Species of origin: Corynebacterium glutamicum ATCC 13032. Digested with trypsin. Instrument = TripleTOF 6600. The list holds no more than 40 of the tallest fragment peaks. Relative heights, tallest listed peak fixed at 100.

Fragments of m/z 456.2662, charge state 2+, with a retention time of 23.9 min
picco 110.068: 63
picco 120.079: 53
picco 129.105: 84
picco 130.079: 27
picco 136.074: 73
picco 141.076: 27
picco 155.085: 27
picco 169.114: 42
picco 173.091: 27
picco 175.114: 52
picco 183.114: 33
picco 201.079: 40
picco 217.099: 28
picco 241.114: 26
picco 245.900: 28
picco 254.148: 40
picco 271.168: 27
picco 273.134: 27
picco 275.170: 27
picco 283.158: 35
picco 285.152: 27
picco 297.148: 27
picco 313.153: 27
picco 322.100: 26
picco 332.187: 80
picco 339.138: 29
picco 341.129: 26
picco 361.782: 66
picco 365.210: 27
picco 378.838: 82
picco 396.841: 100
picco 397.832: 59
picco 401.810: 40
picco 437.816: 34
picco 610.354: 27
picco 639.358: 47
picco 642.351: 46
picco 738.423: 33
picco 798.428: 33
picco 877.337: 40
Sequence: IGVGGPVGAGK
Confidence: fairly confident, 90%
Elemental formula: C40H70N12O12 | Monoisotopic mass: 910.5236 Da | Explained intensity: 9% | Backbone bonds with an ion: 3 of 10 | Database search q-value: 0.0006 | Taxon: Corynebacterium glutamicum | Measured neutral mass: 910.518 Da | Order taken from the database: I1-V3, G4-V7, A9-K11
Fragment assignments:
* 332.19 = y4
* 642.35 = y8
* 275.17 = y3